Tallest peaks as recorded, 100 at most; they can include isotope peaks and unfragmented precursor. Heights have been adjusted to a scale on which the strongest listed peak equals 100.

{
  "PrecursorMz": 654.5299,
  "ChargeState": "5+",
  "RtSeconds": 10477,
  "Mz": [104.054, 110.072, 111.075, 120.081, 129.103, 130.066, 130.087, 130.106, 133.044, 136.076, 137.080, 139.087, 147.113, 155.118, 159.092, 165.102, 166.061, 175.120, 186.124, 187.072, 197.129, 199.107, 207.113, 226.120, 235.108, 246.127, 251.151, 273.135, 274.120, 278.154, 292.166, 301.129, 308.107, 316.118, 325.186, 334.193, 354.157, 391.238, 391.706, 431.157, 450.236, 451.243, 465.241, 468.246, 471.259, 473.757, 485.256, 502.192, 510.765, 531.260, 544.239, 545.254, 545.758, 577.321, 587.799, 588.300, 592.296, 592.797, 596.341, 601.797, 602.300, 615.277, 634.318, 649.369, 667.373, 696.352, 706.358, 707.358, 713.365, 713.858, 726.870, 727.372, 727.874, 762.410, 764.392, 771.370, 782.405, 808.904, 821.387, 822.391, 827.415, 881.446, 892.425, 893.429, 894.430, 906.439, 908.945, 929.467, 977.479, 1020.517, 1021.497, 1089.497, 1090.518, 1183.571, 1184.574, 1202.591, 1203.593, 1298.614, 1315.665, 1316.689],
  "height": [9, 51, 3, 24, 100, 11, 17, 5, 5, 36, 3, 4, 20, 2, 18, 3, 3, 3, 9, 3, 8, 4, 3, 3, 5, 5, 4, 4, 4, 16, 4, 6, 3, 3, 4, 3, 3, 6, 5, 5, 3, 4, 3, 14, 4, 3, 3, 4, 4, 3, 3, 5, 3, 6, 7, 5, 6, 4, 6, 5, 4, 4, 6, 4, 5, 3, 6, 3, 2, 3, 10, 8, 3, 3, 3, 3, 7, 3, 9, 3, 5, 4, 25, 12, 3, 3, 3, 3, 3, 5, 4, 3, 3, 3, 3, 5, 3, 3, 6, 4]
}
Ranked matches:
* (pyro)-QLKDKADFC(cam)IIHYAGKVDYKADEWLMK: 99%
Mods: cyclisation to pyroglutamate on the N-terminus and carbamidomethylation on C9 | Chemical formula: C150H226N36O42S2 | Monoisotopic mass: 3267.6097 Da | Intensity explained: 84% | Bond coverage: 20 of 26 | Residues the ladder does not order: Q1-D4, A14-V17
Annotation: 147.113: y_1; 278.154: y_2; 391.238: y_3; 577.321: y_4; 706.358: y_5; 821.387: y_6; 892.425: y_7; 1020.517: y_8; 510.765: y_8++; 1183.571: y_9; 592.296: y_9++; 1298.614: y_10; 827.415: y_14++; 908.945: y_15++; 977.479: y_16++; 468.246: b_4; 596.341: b_5; 667.373: b_6; 334.193: b_6++; 782.405: b_7; 391.706: b_7++; 929.467: b_8; 465.241: b_8++; 1089.497: b_9; 545.254: b_9++; 1202.591: b_10; 601.797: b_10++; 1315.665: b_11; 726.870: b_12++; 129.103: y_1-H2O; 130.087: y_1-NH3; 207.113: b_2-H2O; 450.236: b_4-H2O; 649.369: b_6-H2O; 325.186: b_6-H2O++; 764.392: b_7-H2O; 197.129: a_2; 186.124: GK internal; 187.072: AD internal; 235.108: YA internal; 246.127: C(cam)I-CO internal; 251.151: IH internal; 273.135: HY-CO internal; 274.120: C(cam)I internal; 292.166: YK internal; 301.129: HY internal; 308.107: FC(cam) internal; 431.157: DEW internal; 502.192: ADEW internal; 544.239: DEWL internal; 104.054: immonium M; 110.072: immonium H; 120.081: immonium F; 133.044: immonium C(cam); 136.076: immonium Y; 159.092: immonium W; 111.075: immonium H 13C; 130.106: y_1-H2O 13C; 137.080: immonium Y 13C; 545.758: b_9++ 13C; 592.797: y_9++ 13C; 602.300: b_10++ 13C; 707.358: y_5 13C; 727.372: b_12++ 13C; 727.874: b_12++ 13C2; 822.391: y_6 13C; 893.429: y_7 13C; 894.430: y_7 13C2; 1184.574: y_9 13C; 1203.593: b_10 13C

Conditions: Sample source (organism): Homo sapiens. Sample conditions: material: peripheral blood mononuclear cells; treatment: untreated control; extract: cytoplasmic proteins; method: LC-MS/MS, Q Exactive. Enzyme used for proteolysis: trypsin. The method of fragmentation was HCD.